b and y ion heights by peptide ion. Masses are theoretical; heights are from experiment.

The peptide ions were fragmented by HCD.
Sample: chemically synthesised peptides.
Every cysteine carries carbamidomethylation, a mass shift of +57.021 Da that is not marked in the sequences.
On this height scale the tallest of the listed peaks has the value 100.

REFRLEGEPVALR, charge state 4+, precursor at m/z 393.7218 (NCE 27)
(175.119,10) = y(1)
(278.184,6) = y(5) 2+
(288.203,9) = y(2)
(295.164,1) = b(4) 2+
(359.240,56) = y(3)
(416.227,6) = b(6) 2+
(435.738,1) = y(8) 2+
(444.738,19) = b(7) 2+
(458.309,9) = y(4)
(509.259,100) = b(8) 2+
(555.361,4) = y(5)
(557.786,34) = b(9) 2+
(607.320,4) = b(10) 2+

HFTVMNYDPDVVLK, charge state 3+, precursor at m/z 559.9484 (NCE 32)
(147.113,11) = y(1)
(260.197,9) = y(2)
(285.135,30) = b(2)
(335.710,31) = y(6) 2+
(359.265,10) = y(3)
(386.182,16) = b(3)
(393.224,4) = y(7) 2+
(447.202,18) = b(7) 2+
(458.334,15) = y(4)
(485.251,45) = b(4)
(531.777,6) = y(9) 2+
(573.361,7) = y(5)
(616.291,27) = b(5)
(670.413,100) = y(6)
(730.334,48) = b(6)
(785.440,20) = y(7)
(948.504,6) = y(8)

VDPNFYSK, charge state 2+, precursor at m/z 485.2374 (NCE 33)
(147.113,24) = y(1)
(215.103,38) = b(2)
(234.145,24) = y(2)
(378.190,66) = y(6) 2+
(397.208,31) = y(3)
(544.277,35) = y(4)
(658.320,48) = y(5)
(755.372,100) = y(6)
(870.399,13) = y(7)

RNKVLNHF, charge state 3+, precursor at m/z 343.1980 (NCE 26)
(166.086,35) = y(1)
(200.127,2) = b(3) 2+
(249.661,52) = b(4) 2+
(265.640,3) = y(4) 2+
(271.151,17) = b(2)
(303.145,44) = y(2)
(306.203,4) = b(5) 2+
(315.174,5) = y(5) 2+
(363.224,2) = b(6) 2+
(379.221,2) = y(6) 2+
(399.246,100) = b(3)
(417.188,31) = y(3)
(431.754,77) = b(7) 2+
(498.315,7) = b(4)
(530.272,76) = y(4)
(611.399,1) = b(5)
(629.341,14) = y(5)
(725.442,7) = b(6)

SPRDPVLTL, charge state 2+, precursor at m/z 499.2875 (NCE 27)
(132.102,14) = y(1)
(233.150,65) = y(2)
(326.674,4) = b(6) 2+
(346.234,4) = y(3)
(383.216,8) = b(7) 2+
(433.740,17) = b(8) 2+
(456.220,5) = b(4)
(553.273,3) = b(5)
(652.341,51) = b(6)
(765.425,100) = b(7)
(866.473,16) = b(8)

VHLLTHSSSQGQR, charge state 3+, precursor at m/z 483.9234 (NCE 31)
(175.119,20) = y(1)
(237.135,97) = b(2)
(350.219,19) = b(3)
(351.208,7) = b(6) 2+
(360.199,18) = y(3)
(394.724,7) = b(7) 2+
(443.710,49) = y(8) 2+
(488.258,12) = y(4)
(494.234,37) = y(9) 2+
(550.776,20) = y(10) 2+
(564.350,5) = b(5)
(575.290,32) = y(5)
(607.318,75) = y(11) 2+
(662.322,62) = y(6)
(675.847,16) = y(12) 2+
(749.354,100) = y(7)
(886.413,17) = y(8)
(987.460,15) = y(9)

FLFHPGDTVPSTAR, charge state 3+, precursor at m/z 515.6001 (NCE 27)
(175.119,1) = y(1)
(261.160,4) = b(2)
(266.148,57) = y(5) 2+
(347.204,4) = y(3)
(434.236,12) = y(4)
(458.222,6) = b(8) 2+
(500.757,2) = y(10) 2+
(531.289,100) = y(5)
(545.287,6) = b(4)
(642.820,4) = y(12) 2+
(699.361,2) = b(6)
(814.388,3) = b(7)
(915.436,29) = b(8)
(1000.506,5) = y(10)
(1014.504,9) = b(9)

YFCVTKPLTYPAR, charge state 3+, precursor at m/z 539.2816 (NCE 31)
(172.108,4) = y(3) 2+
(175.119,10) = y(1)
(246.156,1) = y(2)
(253.640,2) = y(4) 2+
(311.139,24) = b(2)
(343.209,31) = y(3)
(409.232,17) = y(7) 2+
(471.170,11) = b(3)
(473.279,15) = y(8) 2+
(506.272,16) = y(4)
(523.803,11) = y(9) 2+
(573.338,19) = y(10) 2+
(607.320,24) = y(5)
(653.353,100) = y(11) 2+
(720.404,8) = y(6)
(726.887,23) = y(12) 2+
(817.457,98) = y(7)
(945.552,7) = y(8)
(1046.599,13) = y(9)
(1145.668,2) = y(10)

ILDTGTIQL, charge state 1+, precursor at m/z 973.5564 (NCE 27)
(227.175,9) = b(2)
(260.160,35) = y(2)
(342.202,15) = b(3)
(373.245,9) = y(3)
(443.250,16) = b(4)
(474.292,4) = y(4)
(500.271,12) = b(5)
(531.314,8) = y(5)
(601.319,100) = b(6)
(632.361,11) = y(6)
(714.403,52) = b(7)
(747.388,5) = y(7)
(842.462,33) = b(8)

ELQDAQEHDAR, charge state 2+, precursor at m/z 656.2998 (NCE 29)
(175.119,12) = y(1)
(243.134,12) = b(2)
(246.156,100) = y(2)
(361.183,21) = y(3)
(371.193,10) = b(3)
(378.175,1) = y(6) 2+
(413.694,17) = y(7) 2+
(471.207,13) = y(8) 2+
(486.219,7) = b(4)
(498.242,43) = y(4)
(535.237,60) = y(9) 2+
(557.257,6) = b(5)
(591.779,24) = y(10) 2+
(627.284,49) = y(5)
(685.315,2) = b(6)
(755.343,51) = y(6)
(814.358,5) = b(7)
(826.380,54) = y(7)
(941.407,96) = y(8)
(951.417,7) = b(8)
(1066.444,30) = b(9)
(1069.466,49) = y(9)
(1137.481,2) = b(10)